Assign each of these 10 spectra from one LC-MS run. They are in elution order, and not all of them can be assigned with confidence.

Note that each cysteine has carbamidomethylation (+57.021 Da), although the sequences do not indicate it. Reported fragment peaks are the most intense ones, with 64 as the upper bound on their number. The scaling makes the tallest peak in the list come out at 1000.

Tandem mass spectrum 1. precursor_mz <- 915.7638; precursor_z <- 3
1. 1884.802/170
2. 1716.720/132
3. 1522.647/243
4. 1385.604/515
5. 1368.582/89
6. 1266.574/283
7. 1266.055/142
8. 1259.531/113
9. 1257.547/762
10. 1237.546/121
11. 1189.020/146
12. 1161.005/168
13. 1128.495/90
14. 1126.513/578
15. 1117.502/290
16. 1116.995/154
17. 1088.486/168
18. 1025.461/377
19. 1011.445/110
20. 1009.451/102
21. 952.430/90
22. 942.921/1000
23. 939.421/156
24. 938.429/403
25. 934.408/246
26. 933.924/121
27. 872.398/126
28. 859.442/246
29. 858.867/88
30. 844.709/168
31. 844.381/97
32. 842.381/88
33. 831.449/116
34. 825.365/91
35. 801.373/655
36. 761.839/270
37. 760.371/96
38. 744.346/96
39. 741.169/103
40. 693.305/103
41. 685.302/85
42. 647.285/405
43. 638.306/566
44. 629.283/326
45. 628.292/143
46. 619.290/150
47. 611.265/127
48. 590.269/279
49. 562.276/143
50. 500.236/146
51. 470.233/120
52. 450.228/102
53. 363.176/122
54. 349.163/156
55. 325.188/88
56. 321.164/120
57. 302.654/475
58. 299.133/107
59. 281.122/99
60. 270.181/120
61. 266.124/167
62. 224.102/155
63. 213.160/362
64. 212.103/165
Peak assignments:
m/z 212.103: int. GPG
m/z 213.160: b2
m/z 266.124: int. HQ
m/z 270.181: b3
m/z 299.133: int. GPGS
m/z 325.188: int. LGPG
m/z 349.163: int. GPGH
m/z 363.176: int. GHPA
m/z 450.228: y4
m/z 500.236: int. PAGHH
m/z 628.292: int. PAGHHQ
m/z 629.283: y11(2+)
m/z 638.306: y6
m/z 693.305: y12(2+)
m/z 761.839: y13(2+)
m/z 801.373: y7
m/z 825.365: y24(3+)
m/z 831.449: a10
m/z 858.867: y15(2+)
m/z 859.442: b10
m/z 933.924: y17-H2O(2+)
m/z 934.408: y17-NH3(2+)
m/z 938.429: y8
m/z 942.921: y17(2+)
m/z 1011.445: y18(2+)
m/z 1025.461: y9
m/z 1088.486: y20(2+)
m/z 1116.995: y21(2+)
m/z 1117.502: y21(2+) 13C
m/z 1126.513: y10
m/z 1189.020: y23(2+)
m/z 1237.546: y24(2+)
m/z 1257.547: y11
m/z 1266.055: y25(2+)
m/z 1368.582: y12-NH3
m/z 1385.604: y12
m/z 1522.647: y13
m/z 1716.720: y15
First choice: VLGPGSGPGHPAGHHQMTSHYSTSSTR isolated at M+2 (confident, 99%)
Chemical formula: C115H175N39O38S | Protein's organism: Echinococcus multilocularis

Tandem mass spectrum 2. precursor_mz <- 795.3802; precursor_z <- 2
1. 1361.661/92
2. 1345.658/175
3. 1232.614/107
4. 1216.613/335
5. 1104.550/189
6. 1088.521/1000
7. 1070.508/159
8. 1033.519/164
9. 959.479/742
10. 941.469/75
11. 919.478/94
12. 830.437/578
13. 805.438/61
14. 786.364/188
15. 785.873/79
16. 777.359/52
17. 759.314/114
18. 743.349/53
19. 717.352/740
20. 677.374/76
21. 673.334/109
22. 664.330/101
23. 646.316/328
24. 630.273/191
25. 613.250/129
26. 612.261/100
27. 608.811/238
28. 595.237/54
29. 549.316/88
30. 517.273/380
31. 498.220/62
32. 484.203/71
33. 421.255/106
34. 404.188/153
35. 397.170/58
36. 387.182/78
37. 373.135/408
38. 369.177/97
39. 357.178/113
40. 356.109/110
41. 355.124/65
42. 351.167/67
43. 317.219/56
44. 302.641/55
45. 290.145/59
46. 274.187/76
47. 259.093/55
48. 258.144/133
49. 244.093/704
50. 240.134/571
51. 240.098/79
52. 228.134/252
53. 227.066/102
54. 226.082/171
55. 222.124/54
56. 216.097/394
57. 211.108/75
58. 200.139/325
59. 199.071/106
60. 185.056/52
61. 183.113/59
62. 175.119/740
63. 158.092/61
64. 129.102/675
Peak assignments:
m/z 158.092: y1-NH3
m/z 175.119: y1
m/z 200.139: int. LN-CO
m/z 216.097: a2
m/z 226.082: b2-H2O
m/z 227.066: b2-NH3
m/z 228.134: int. LN
m/z 240.134: int. EK-H2O
m/z 244.093: b2
m/z 258.144: int. EK
m/z 259.093: int. EE
m/z 290.145: y2
m/z 355.124: b3-H2O
m/z 356.109: b3-NH3
m/z 357.178: int. ELN
m/z 373.135: b3
m/z 404.188: y3
m/z 484.203: b4-NH3
m/z 517.273: y4
m/z 608.811: y10(2+)
m/z 612.261: b5-H2O
m/z 613.250: b5-NH3
m/z 630.273: b5
m/z 646.316: y5
m/z 664.330: y11-H2O(2+)
m/z 673.334: y11(2+)
m/z 717.352: y6
m/z 759.314: b6
m/z 785.873: precursor-H2O(2+)
m/z 786.364: precursor-NH3(2+)
m/z 830.437: y7
m/z 941.469: y8-H2O
m/z 959.479: y8
m/z 1070.508: y9-H2O
m/z 1088.521: y9
m/z 1216.613: y10
m/z 1345.658: y11
First choice: NEEKEELAELNDR isolated at M+1 (confident, 99%)
Chemical formula: C64H105N19O28 | Protein's organism: Echinococcus multilocularis

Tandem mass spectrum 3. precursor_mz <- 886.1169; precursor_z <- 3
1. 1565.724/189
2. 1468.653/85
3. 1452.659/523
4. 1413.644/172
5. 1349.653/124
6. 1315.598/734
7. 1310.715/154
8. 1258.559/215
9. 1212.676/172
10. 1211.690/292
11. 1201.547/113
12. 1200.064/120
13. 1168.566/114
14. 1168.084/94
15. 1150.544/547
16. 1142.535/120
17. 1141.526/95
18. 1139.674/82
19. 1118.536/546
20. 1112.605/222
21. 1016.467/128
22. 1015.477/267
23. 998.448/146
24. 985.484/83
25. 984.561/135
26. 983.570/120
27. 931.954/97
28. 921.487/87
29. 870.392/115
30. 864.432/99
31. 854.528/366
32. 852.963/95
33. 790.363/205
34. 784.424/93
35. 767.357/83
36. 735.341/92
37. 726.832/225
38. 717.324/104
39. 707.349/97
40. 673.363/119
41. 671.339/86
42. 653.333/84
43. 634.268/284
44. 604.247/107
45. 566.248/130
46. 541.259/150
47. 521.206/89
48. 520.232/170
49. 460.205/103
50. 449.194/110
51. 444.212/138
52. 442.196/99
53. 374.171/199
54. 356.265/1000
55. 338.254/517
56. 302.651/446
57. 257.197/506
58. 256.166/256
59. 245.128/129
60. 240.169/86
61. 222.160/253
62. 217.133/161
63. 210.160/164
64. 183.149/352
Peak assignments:
m/z 217.133: int. PF-CO
m/z 240.169: b2-NH3
m/z 245.128: int. PF
m/z 257.197: b2
m/z 338.254: b3-H2O
m/z 356.265: b3
m/z 374.171: int. PFE
m/z 444.212: y9(2+)
m/z 449.194: y4
m/z 520.232: y5
m/z 521.206: int. PFEM[Oxidation]
m/z 634.268: y6
m/z 726.832: y14(2+)
m/z 735.341: int. PFEM[Oxidation]TI
m/z 767.357: y21(3+)
m/z 790.363: y8
m/z 870.392: y9-NH3
m/z 998.448: y10-NH3
m/z 1015.477: y10
m/z 1118.536: y21-CH4SO(2+)
m/z 1141.526: y21-H2O(2+)
m/z 1150.544: y21(2+)
m/z 1200.064: y22(2+)
m/z 1201.547: y11
m/z 1258.559: y12
m/z 1315.598: y13
m/z 1452.659: y14
m/z 1565.724: y15
First choice: KKVPFEM[Oxidation]TIIHGGWQPGVNAGGCR isolated at M+1 (confident, 99%)
Chemical formula: C117H183N35O32S2 | Protein's organism: Echinococcus multilocularis

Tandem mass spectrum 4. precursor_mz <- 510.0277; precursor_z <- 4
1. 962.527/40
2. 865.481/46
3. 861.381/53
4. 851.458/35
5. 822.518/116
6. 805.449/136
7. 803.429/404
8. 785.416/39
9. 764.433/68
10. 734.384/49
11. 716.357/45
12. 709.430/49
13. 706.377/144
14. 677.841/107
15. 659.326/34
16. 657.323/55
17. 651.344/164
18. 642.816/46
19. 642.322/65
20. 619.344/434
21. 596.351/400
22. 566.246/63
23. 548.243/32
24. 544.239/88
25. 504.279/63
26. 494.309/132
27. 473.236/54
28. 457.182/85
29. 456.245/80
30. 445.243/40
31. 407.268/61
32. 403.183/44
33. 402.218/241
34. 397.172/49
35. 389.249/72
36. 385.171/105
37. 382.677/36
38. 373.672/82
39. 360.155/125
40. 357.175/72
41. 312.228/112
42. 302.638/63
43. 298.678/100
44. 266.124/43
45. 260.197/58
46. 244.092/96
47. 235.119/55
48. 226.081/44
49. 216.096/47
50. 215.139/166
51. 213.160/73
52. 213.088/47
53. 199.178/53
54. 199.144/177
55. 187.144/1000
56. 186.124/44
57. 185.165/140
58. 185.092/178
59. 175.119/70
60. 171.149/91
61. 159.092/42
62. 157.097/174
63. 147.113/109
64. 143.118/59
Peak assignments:
m/z 147.113: y1
m/z 185.165: a2
m/z 213.160: b2
m/z 260.197: y2
m/z 456.245: b4
m/z 494.309: y4
m/z 642.322: y11(2+)
m/z 677.841: y12(2+)
m/z 734.384: y13(2+)
m/z 851.458: y7
m/z 962.527: y8-NH3
First choice: VLNEIIAGCSKEDIPHLK isolated at M+1 (fairly confident, 90%)
Chemical formula: C89H150N24O28S | Protein's organism: Echinococcus multilocularis

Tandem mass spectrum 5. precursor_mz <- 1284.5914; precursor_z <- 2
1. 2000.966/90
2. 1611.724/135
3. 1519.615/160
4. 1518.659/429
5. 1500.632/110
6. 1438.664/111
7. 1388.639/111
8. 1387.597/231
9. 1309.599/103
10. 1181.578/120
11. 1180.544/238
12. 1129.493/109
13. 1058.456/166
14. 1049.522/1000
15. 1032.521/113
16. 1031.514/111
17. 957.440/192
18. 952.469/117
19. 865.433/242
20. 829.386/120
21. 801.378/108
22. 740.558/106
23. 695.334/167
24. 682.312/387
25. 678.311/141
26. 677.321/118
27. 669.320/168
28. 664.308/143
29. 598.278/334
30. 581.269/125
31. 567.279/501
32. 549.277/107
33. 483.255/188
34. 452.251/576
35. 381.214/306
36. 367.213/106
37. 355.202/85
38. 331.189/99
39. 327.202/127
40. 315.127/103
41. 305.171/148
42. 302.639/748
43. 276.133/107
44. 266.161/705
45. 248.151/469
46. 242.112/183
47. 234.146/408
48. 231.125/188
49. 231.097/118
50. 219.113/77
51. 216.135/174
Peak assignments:
m/z 216.135: y2-H2O
m/z 219.113: int. AF
m/z 231.097: int. TE
m/z 234.146: y2
m/z 242.112: int. PSG
m/z 248.151: b2-H2O
m/z 266.161: b2
m/z 276.133: int. FQ
m/z 315.127: int. QDA
m/z 367.213: b3
m/z 381.214: y3
m/z 452.251: y4
m/z 483.255: int. PSGLQ
m/z 549.277: b5-H2O
m/z 567.279: b5
m/z 598.278: int. PSGLQD
m/z 664.308: b6-H2O
m/z 677.321: y6-H2O
m/z 678.311: y6-NH3
m/z 682.312: b6
m/z 695.334: y6
m/z 829.386: b7
m/z 865.433: y8
m/z 952.469: y9
m/z 957.440: b8
m/z 1031.514: y10-H2O
m/z 1032.521: y10-H2O 13C
m/z 1049.522: y10
m/z 1058.456: b19(2+)
m/z 1180.544: y11
m/z 1309.599: y12
m/z 1387.597: b12
m/z 1438.664: y13
m/z 1500.632: b13-H2O
m/z 1518.659: b13
First choice: HKTEADFQTAEEMPSGLQDAFSK isolated at M+1 (confident, 99%)
Chemical formula: C110H167N29O40S | Protein's organism: Echinococcus multilocularis

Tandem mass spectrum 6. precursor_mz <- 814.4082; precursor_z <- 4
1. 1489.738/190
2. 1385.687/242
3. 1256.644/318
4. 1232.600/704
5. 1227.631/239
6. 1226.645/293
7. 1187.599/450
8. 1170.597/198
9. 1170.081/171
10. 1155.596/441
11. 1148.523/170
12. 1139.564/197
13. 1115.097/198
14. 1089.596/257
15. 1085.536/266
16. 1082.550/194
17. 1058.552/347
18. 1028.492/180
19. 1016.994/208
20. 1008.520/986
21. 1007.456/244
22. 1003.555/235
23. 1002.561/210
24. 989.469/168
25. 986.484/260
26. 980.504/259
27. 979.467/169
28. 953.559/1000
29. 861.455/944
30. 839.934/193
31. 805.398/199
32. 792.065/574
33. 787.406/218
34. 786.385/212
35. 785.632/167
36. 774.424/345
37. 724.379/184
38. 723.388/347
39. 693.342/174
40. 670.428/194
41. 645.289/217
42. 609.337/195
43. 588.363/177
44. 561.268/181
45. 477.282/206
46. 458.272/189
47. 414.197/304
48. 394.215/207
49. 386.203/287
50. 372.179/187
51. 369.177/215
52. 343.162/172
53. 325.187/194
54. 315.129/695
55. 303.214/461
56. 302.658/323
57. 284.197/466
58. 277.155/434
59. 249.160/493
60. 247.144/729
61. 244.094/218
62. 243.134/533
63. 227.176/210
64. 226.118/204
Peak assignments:
m/z 303.214: y2
m/z 315.129: b4
m/z 386.203: a5
m/z 414.197: b5
m/z 561.268: b6
m/z 792.065: y21(3+)
m/z 839.934: y15(2+)
m/z 1002.561: y9
m/z 1016.994: y18-NH3(2+)
m/z 1089.596: y10
m/z 1187.599: y21(2+)
m/z 1226.645: y11
First choice: AGADVFVFAPNIQQDHVTDHSTGLEVAEKR isolated at M+3 (leaning, 80%); none of these (doubtful, 20%)

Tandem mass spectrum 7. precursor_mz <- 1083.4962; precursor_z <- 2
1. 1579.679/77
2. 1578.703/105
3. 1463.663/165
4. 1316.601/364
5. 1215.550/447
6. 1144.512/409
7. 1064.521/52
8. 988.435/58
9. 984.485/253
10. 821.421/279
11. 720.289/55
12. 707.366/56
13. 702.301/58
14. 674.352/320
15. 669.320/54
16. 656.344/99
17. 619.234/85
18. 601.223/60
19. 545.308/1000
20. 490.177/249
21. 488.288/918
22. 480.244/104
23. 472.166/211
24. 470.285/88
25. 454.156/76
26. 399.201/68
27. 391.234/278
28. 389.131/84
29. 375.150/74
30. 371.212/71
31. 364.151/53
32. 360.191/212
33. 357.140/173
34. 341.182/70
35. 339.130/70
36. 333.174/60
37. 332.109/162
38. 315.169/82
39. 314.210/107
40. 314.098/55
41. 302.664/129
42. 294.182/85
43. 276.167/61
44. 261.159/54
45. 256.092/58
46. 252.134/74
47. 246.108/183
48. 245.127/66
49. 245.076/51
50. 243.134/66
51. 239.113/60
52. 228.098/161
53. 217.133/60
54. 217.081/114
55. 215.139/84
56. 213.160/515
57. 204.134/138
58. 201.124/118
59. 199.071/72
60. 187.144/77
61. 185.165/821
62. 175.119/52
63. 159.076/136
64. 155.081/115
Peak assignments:
m/z 155.081: int. GP
m/z 159.076: int. TG
m/z 185.165: a2
m/z 199.071: int. SE-H2O
m/z 201.124: int. VT
m/z 213.160: b2
m/z 217.081: int. SE
m/z 217.133: int. PF-CO
m/z 228.098: int. TGS-H2O
m/z 245.076: int. ED
m/z 245.127: int. PF
m/z 246.108: int. TGS
m/z 252.134: int. GPP
m/z 294.182: y2
m/z 314.098: int. SED-H2O
m/z 314.210: b3
m/z 332.109: int. SED
m/z 364.151: int. DFT
m/z 375.150: int. TGSE
m/z 389.131: int. GSED
m/z 391.234: y3
m/z 399.201: int. GPPF
m/z 488.288: y4
m/z 545.308: y5
m/z 656.344: y6-H2O
m/z 674.352: y6
m/z 821.421: y7
m/z 984.485: y8
m/z 1144.512: y9
m/z 1215.550: y10
m/z 1316.601: y11
m/z 1463.663: y12
m/z 1578.703: y13
First choice: LVTGSEDFTACYFEGPPFK isolated at M+1 (confident, 99%)
Chemical formula: C100H141N21O31S | Protein's organism: Echinococcus multilocularis

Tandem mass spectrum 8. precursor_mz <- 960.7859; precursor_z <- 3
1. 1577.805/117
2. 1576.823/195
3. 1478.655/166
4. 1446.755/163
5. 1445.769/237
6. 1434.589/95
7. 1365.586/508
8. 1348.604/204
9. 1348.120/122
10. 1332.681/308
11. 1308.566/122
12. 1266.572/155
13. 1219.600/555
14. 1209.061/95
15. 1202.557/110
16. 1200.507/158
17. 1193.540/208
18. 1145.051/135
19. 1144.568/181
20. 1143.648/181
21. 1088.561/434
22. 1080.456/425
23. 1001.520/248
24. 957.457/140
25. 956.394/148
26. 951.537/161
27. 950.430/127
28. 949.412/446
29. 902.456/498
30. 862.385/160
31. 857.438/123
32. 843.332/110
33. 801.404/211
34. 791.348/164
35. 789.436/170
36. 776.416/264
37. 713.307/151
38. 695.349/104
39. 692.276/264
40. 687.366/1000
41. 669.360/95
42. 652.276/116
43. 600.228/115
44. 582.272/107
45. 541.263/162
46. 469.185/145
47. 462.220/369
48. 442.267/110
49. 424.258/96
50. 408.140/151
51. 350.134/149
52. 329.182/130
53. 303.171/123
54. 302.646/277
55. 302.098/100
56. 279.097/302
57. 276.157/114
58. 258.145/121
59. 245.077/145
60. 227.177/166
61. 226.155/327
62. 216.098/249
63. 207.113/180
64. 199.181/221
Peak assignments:
m/z 199.181: int. LI-CO
m/z 216.098: int. TN
m/z 226.155: int. PK
m/z 227.177: int. LI
m/z 245.077: int. DE
m/z 258.145: y2-H2O
m/z 276.157: y2
m/z 279.097: int. YD
m/z 302.098: int. DEG
m/z 350.134: int. AYD
m/z 408.140: int. YDE
m/z 462.220: y4
m/z 469.185: int. MAEH
m/z 541.263: int. PKGEE
m/z 652.276: b11(2+)
m/z 669.360: y6-H2O
m/z 687.366: y6
m/z 801.404: y7
m/z 857.438: y15(2+)
m/z 902.456: y8
m/z 1001.520: y9
m/z 1088.561: y10
m/z 1144.568: y20(2+)
m/z 1202.557: y11-NH3
m/z 1209.061: y21(2+)
m/z 1219.600: y11
m/z 1266.572: y22(2+)
m/z 1332.681: y12
m/z 1348.120: y23(2+)
m/z 1434.589: b12
m/z 1445.769: y13
m/z 1576.823: y14
First choice: IAYDEGWMAEHMLIMSVTNPKGEEK isolated at M+1 (confident, 99%)
Chemical formula: C126H195N31O40S3

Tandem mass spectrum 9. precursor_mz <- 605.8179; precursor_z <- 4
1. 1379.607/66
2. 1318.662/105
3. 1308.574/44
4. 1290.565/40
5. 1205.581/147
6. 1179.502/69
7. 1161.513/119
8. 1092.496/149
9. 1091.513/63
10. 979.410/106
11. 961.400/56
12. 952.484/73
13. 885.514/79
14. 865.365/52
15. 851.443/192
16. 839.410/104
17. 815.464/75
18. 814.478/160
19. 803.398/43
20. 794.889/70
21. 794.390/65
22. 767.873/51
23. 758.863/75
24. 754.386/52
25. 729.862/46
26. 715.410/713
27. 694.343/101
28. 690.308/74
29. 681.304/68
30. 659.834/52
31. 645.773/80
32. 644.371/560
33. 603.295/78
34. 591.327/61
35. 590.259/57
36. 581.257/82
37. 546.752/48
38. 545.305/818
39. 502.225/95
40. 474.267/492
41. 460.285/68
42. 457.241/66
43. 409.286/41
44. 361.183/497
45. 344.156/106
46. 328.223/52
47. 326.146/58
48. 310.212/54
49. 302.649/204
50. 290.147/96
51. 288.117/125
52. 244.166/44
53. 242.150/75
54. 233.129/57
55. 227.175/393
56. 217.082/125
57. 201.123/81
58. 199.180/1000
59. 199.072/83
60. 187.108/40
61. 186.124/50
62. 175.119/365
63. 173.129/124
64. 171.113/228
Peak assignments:
m/z 171.113: int. GL
m/z 173.129: int. TV-CO
m/z 175.119: y1
m/z 199.072: int. SE-H2O
m/z 199.180: a2
m/z 201.123: int. TV
m/z 217.082: int. SE
m/z 227.175: b2
m/z 242.150: int. AVA
m/z 288.117: int. SEA
m/z 310.212: b3-H2O
m/z 328.223: b3
m/z 344.156: y3-NH3
m/z 361.183: y3
m/z 457.241: y4-NH3
m/z 474.267: y4
m/z 545.305: y5
m/z 603.295: b12(2+)
m/z 644.371: y6
m/z 659.834: b13(2+)
m/z 694.343: b14-H2O(2+)
m/z 715.410: y7
m/z 758.863: b15-H2O(2+)
m/z 767.873: b15(2+)
m/z 794.390: b16-H2O(2+)
m/z 794.889: b16-H2O(2+) 13C
m/z 803.398: b16(2+)
m/z 814.478: y8
m/z 885.514: y9
m/z 1205.581: b12
m/z 1318.662: b13
First choice: LITVEDHGPEGGLSEAVAVALGER isolated at M+1 (confident, 99%)
Chemical formula: C104H171N29O37

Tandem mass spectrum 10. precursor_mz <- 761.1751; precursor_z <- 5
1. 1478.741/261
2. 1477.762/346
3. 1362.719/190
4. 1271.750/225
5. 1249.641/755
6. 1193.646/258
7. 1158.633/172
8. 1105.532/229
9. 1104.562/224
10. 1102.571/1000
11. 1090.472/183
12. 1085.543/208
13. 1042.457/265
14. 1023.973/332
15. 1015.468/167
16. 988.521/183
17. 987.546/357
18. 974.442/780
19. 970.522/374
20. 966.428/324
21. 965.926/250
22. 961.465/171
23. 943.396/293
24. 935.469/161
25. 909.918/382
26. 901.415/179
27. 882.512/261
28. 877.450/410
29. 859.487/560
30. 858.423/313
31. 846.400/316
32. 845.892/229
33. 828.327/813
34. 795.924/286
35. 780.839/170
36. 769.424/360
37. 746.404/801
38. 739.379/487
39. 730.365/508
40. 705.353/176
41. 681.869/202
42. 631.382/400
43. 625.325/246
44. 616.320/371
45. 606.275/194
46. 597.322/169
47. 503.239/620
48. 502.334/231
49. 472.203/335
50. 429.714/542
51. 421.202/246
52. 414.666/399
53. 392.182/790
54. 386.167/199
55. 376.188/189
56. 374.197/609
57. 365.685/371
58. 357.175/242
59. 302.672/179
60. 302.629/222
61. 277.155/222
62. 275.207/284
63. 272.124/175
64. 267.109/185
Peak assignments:
m/z 267.109: int. HE
m/z 275.207: y2
m/z 277.155: int. YI
m/z 357.175: b6-NH3(2+)
m/z 365.685: b6(2+)
m/z 374.197: b3
m/z 376.188: int. DLF
m/z 392.182: int. EVY
m/z 421.202: b7-NH3(2+)
m/z 429.714: b7(2+)
m/z 472.203: int. DQID
m/z 502.334: y4
m/z 503.239: b4
m/z 616.320: b5
m/z 625.325: y10(2+)
m/z 631.382: y5
m/z 681.869: y11(2+)
m/z 730.365: b6
m/z 739.379: y12(2+)
m/z 746.404: y6
m/z 780.839: b13-NH3(2+)
m/z 795.924: y13(2+)
m/z 845.892: b14(2+)
m/z 846.400: b14(2+) 13C
m/z 858.423: b7
m/z 859.487: y7
m/z 877.450: y14(2+)
m/z 901.415: b15-NH3(2+)
m/z 909.918: b15(2+)
m/z 965.926: b16-NH3(2+)
m/z 966.428: b16-NH3(2+) 13C
m/z 970.522: y8-NH3
m/z 974.442: b16(2+)
m/z 987.546: y8
m/z 1015.468: b17-NH3(2+)
m/z 1023.973: b17(2+)
m/z 1085.543: y9-NH3
m/z 1102.571: y9
m/z 1249.641: y10
m/z 1362.719: y11
m/z 1477.762: y12
First choice: VHHELNQFCSSHTLQEVYIDLFDQIDENLKK isolated at M+2 (confident, 99%)
Chemical formula: C168H255N45O54S | Protein's organism: Echinococcus multilocularis

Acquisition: The sample comes from Echinococcus multilocularis. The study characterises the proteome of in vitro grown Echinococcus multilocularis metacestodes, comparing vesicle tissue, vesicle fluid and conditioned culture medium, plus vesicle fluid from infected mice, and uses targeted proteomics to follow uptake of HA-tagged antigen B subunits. Sample details: material: metacestode vesicle tissue; method: nanoLC C18, Q Exactive, data-dependent label-free. The protease used was trypsin. Fragmentation: HCD.